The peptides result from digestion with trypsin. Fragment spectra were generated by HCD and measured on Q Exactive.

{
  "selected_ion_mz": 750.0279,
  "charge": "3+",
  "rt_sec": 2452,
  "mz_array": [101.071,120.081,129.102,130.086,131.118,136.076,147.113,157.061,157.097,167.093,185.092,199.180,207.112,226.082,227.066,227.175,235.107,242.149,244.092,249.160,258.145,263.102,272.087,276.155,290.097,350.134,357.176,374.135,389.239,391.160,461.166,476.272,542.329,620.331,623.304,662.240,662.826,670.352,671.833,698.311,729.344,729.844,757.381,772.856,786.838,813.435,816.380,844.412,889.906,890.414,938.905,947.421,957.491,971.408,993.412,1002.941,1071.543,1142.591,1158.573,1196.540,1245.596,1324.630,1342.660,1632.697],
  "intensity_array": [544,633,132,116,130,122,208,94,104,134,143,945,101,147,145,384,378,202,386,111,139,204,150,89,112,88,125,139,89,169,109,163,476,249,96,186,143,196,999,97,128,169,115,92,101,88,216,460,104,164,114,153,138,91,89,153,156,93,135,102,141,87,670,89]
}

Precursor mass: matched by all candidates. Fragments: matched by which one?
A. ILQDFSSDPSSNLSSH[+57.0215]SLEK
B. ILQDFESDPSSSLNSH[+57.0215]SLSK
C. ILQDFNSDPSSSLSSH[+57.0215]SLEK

Pick A, ILQDFSSDPSSNLSSH[+57.0215]SLEK.

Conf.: probable
Ions assigned: imm Q (101.071); imm F (120.081); y1-H2O (129.102); y1-NH3 (130.086); y1 (147.113); int. PS-CO (157.097); int. PS (185.092); a2 (199.180); int. FS-CO (207.112); b2 (227.175); int. FS (235.107); int. LQ (242.149); int. QD (244.092); y2-H2O (258.145); int. DF (263.102); int. SSD-H2O (272.087); y2 (276.155); int. SSD (290.097); int. DFS (350.134); int. LQD (357.176); y3 (389.239); int. QDF (391.160); y4 (476.272); y11++ (623.304); y12-H2O++ (662.826); y5 (670.352); y12++ (671.833); y13++ (729.344); y13++ M+1 (729.844); y6 (757.381); y14++ (772.856); y15++ (816.380); y7 (844.412); y16++ (889.906); y16++ M+1 (890.414); y17-NH3++ (938.905); y17++ (947.421); y8 (957.491); y18-NH3++ (1002.941); y9 (1071.543); y10 (1158.573); y11 (1245.596); y12-H2O (1324.630); y12 (1342.660)